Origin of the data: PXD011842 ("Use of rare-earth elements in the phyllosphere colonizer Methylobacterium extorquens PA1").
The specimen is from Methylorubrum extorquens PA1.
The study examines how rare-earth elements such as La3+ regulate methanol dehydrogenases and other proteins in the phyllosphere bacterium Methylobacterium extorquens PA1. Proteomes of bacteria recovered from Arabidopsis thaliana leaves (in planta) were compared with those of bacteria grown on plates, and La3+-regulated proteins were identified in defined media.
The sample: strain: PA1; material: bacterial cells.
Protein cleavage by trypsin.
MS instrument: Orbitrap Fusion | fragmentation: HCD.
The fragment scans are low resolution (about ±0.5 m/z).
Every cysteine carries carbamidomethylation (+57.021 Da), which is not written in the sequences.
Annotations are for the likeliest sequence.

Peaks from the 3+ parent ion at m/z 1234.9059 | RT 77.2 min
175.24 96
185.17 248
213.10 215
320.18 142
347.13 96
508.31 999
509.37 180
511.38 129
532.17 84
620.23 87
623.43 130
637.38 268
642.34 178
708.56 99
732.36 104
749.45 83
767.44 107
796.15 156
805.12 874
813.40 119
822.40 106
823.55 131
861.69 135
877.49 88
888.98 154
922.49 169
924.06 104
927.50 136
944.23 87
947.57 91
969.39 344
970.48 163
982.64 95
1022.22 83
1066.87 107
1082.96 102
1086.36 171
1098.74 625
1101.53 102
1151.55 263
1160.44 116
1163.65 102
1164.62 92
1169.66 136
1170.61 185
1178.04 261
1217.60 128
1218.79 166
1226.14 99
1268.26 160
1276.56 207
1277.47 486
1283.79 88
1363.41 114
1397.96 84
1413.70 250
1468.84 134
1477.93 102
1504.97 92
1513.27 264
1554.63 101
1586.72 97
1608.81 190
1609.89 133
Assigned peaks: 175.24 is y1, 508.31 is y4, 637.38 is y5, 708.56 is y6, 822.40 is y7, 969.39 is y8, 1169.66 is y10, 1283.79 is y11, 642.34 is y11 2+, 1608.81 is y14, 805.12 is y14 2+, 861.69 is y15 2+, 1098.74 is y21 2+, 1178.04 is y23 2+, 1276.56 is y25 2+, 1586.72 is y31 2+, 213.10 is b2, 532.17 is b5, 1151.55 is b11, 732.36 is b7-H2O, 982.64 is b21-H2O 2+, 185.17 is a2, 509.37 is y4 13C, 970.48 is y8 13C, 1609.89 is y14 13C
Match: VIDGFM[Oxidation]AQTGDPTGTGSGGSELPDLNAEFNAEPHVR
ID confidence: high, 90%
PTMs: oxidation on M6; Chemical formula: C157H240N44O58S; Error: +1.5 ppm; Explained intensity: 54%; Bond coverage: 15 of 35; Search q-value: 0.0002; Source protein: Peptidyl-prolyl cis-trans isomerase (ppiB, A0A1S1P3R2); Residues: 50-85; Neutral mass: 3701.696 Da